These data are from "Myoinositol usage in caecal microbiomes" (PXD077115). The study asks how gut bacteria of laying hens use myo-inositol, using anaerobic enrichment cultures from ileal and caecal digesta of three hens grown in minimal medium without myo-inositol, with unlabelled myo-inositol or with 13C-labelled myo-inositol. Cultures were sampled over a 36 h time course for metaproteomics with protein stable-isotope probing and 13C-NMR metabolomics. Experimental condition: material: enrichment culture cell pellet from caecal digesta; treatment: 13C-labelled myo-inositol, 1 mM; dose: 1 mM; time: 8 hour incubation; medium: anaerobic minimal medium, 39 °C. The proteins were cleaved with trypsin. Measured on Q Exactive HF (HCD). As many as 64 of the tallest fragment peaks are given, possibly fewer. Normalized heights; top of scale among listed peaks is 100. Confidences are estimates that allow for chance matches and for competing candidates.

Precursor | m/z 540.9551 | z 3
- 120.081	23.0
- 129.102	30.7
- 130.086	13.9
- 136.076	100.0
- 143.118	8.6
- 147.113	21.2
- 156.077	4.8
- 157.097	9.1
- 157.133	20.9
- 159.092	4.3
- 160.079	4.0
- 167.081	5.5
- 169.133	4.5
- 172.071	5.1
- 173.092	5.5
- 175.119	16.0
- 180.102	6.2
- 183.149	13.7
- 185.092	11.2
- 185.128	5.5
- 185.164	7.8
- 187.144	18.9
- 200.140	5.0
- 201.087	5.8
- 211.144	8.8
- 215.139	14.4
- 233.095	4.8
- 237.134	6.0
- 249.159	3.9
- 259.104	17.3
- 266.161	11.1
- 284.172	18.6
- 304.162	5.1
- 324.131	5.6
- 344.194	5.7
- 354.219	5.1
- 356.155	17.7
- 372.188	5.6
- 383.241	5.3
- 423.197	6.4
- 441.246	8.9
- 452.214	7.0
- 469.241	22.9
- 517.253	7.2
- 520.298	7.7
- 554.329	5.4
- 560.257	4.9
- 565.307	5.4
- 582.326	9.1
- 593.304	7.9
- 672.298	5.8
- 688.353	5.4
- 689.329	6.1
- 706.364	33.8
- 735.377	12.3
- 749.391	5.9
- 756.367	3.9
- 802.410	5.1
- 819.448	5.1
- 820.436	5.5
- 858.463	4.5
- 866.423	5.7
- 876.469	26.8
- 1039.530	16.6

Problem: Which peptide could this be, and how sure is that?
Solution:
1. LPSGNIYGIGEHVHK, 0.99

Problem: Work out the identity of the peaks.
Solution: 147.11: y1 | 284.17: y2 | 383.24: y3 | 520.30: y4 | 706.36: y6 | 819.45: y7 | 876.47: y8 | 1039.53: y9 | 211.14: b2 | 469.24: b5 | 582.33: b6 | 802.41: b8 | 129.10: y1-H2O | 130.09: y1-NH3 | 266.16: y2-H2O | 688.35: y6-H2O | 858.46: y8-H2O | 452.21: b5-NH3 | 183.15: a2 | 441.25: a5 | 554.33: a6 | 157.10: internal PS-CO | 167.08: internal PS-H2O | 172.07: internal GN | 185.09: internal PS | 237.13: internal HV | 259.10: internal SGN | 324.13: internal GEH | 356.16: internal PSGN | 372.19: internal SGNI | 423.20: internal GEHV | 136.08: imm. Y

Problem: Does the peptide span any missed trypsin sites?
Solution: Missed sites: 0.